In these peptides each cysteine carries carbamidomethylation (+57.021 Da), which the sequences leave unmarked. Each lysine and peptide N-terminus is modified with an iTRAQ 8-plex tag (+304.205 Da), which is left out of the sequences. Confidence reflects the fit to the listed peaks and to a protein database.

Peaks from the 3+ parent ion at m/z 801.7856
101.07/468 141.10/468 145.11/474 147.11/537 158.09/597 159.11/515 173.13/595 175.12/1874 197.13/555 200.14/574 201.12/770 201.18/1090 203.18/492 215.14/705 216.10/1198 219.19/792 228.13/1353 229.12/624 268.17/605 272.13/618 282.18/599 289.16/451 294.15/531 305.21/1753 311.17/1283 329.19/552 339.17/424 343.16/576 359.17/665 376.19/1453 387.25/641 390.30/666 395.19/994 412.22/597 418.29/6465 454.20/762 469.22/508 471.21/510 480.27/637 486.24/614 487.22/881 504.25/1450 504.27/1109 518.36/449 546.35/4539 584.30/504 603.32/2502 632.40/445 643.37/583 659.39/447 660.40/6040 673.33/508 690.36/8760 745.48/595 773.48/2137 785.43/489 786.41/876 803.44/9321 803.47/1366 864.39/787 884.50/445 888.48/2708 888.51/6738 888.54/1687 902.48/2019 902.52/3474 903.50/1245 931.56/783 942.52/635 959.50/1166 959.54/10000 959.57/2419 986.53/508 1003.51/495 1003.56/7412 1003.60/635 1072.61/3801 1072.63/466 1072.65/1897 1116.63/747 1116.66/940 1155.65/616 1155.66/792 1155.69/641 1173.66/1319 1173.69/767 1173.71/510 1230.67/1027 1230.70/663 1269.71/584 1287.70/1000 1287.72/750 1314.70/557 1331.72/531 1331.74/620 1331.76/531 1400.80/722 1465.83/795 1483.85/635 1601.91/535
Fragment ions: 175.12 = y1+ +R, 289.16 = y2+ +N, 376.19 = y3+ +S, 504.25 = y4+ +Q, 603.32 = y5+ +V, 690.36 = y6+ +S, 803.44 = y7+ +L, 902.52 = y8+ +V, 1003.56 = y9+ +T, 1116.63 = y10+ +L, 1230.67 = y11+ +N, 1331.74 = y12+ +T, 418.29 = b1+ +L, 546.35 = b2+ +Q, 660.40 = b3+ +N, 773.48 = b4+ +L, 888.51 = b5+ +D, 959.54 = b6+ +A, 1072.63 = b7+ +L, 1173.69 = b8+ +T, 1287.72 = b9+ +N, 1400.80 = b10+ +L, 158.09 = y1-NH3+, 272.13 = y2-NH3+, 359.17 = y3-NH3+, 486.24 = y4-H2O+, 487.22 = y4-NH3+, 673.33 = y6-NH3+, 785.43 = y7-H2O+, 786.41 = y7-NH3+, 884.50 = y8-H2O+, 986.53 = y9-NH3+, 1314.70 = y12-NH3+, 643.37 = b3-NH3+, 942.52 = b6-NH3+, 1155.66 = b8-H2O+, 1269.71 = b9-H2O+, 1483.85 = b11-H2O+, 390.30 = a1+, 518.36 = a2+, 632.40 = a3+, 173.13 = internal TV-CO, 197.13 = internal LT-H2O, 200.14 = internal NL-CO, 201.12 = internal TV, 215.14 = internal LT, 216.10 = internal TN, 228.13 = internal NL, 343.16 = internal NLD, 101.07 = imm Q, 305.21 = whole tag
Top candidate: LQNLDALTNLTVLSVQSNR
Confidence: confident, 99%
Chemical formula: C96[13C]7H179N30[15N]O34 | Cleavages seen: 18 of 18 | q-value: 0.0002 | Protein: Protein phosphatase 1 regulatory subunit 7 (Ppp1r7, Q3UM45) | Protein positions: 224-242 | Residues the ladder does not order: none

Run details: Sample origin: Mus musculus. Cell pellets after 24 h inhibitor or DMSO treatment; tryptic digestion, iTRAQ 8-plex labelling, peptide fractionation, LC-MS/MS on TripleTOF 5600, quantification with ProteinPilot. Conditions of this sample: material: cultured fibroblast cells; time: 24 h treatment; medium: DMEM with 10% fetal bovine serum; mixed in run: normal NIH-3T3 and Ras-transformed NIH-3T3 cells treated with vehicle (DMSO), geldanamycin, PU-H71 or pochoxime A. Proteins were digested with trypsin. The experiment used TripleTOF 5600 as its mass spectrometer.